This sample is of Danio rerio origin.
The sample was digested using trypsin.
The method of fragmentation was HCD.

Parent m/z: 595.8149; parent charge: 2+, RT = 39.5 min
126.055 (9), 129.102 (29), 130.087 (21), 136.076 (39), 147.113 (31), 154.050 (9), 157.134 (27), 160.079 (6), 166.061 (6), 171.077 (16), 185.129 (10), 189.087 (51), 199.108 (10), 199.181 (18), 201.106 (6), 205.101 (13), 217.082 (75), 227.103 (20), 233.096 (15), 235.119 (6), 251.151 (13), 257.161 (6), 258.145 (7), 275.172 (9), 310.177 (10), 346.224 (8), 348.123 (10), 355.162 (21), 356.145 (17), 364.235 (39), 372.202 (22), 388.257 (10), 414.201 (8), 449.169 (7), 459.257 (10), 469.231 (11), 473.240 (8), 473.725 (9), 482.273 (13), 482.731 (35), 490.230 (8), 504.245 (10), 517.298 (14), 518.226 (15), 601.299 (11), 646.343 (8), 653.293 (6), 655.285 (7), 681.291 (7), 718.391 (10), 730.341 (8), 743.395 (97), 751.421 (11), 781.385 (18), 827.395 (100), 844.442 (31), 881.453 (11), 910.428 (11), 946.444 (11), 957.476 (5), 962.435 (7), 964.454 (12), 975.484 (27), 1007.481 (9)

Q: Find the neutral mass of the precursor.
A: That works out to 1189.615 Da: (m/z − 1.00728) × 2.

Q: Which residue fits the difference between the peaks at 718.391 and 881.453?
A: The match is tyrosine (Y): gap 163.062, residue mass 163.063.

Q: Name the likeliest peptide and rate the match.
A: ILHPEQYYK
Chance of being right: 99%

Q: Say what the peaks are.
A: 827.395: y6, 136.076: Y immonium, 364.235: b3, 482.731: y7(2+), 147.113: y1, 129.102: y1-18, 355.162: internal PEQ, 130.087: y1-17, 199.181: a2, 518.226: internal PEQY, 964.454: y7, 881.453: b7, 601.299: y4, 946.444: y7-18, 310.177: y2, 718.391: b6, 473.725: y7-18(2+), 730.341: y5, 346.224: b3-18, 414.201: y6(2+), 473.240: y3, 681.291: internal PEQYY
Another precursor seems to contribute: SEMTPEELQK (2+, m/z 596.28): 217.082: b2, 275.172: y2, 348.123: b3, 388.257: y3, 449.169: b4, 517.298: y4, 646.343: y5, 743.395: y6, 844.442: y7, 975.484: y8